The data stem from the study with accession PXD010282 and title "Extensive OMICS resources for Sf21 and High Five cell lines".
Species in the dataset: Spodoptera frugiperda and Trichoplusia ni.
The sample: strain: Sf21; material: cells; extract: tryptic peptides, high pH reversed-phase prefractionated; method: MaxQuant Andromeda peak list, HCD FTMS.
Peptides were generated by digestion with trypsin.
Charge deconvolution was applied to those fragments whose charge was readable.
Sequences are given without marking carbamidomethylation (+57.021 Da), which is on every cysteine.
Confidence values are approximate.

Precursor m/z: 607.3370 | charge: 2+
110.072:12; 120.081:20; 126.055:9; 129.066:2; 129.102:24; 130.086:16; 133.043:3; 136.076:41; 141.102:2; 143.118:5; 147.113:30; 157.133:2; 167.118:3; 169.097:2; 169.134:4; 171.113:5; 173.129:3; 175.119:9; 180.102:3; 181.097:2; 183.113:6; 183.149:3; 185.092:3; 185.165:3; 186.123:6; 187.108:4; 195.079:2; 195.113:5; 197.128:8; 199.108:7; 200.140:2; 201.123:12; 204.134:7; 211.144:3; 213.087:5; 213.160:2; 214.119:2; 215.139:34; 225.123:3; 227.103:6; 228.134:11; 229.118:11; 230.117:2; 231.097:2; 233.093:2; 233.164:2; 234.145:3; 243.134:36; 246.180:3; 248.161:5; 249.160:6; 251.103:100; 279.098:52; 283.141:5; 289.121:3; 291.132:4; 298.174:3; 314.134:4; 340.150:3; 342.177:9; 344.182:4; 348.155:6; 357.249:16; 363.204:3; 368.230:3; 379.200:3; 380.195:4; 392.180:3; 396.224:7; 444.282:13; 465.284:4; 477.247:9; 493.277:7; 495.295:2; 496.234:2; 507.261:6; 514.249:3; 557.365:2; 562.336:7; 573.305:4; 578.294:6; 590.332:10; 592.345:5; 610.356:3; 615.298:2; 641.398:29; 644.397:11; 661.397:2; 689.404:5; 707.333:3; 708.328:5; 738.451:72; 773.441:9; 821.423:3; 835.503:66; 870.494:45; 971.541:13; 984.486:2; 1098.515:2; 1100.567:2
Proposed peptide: LETPESISPIK (0.99)
Formula: C54H92N12O19 | Calculated monoisotopic mass: 1212.6602 Da | Precursor error: -0.6 ppm | Backbone bonds with an ion: 8 of 10 | Species: Spodoptera frugiperda | Measured neutral mass: 1212.659 Da
Explained peaks:
ion	m/z
y1	147.113
y3	357.249
y4	444.282
y5	557.365
y6	644.397
y7	773.441
y8	870.494
y9	971.541
b2	243.134
b3	344.182
y1-H2O	129.102
y1-NH3	130.086
b2-H2O	225.123
a2	215.139
int(ISP)	298.174
int(PES)	314.134
int(PESIS)	514.249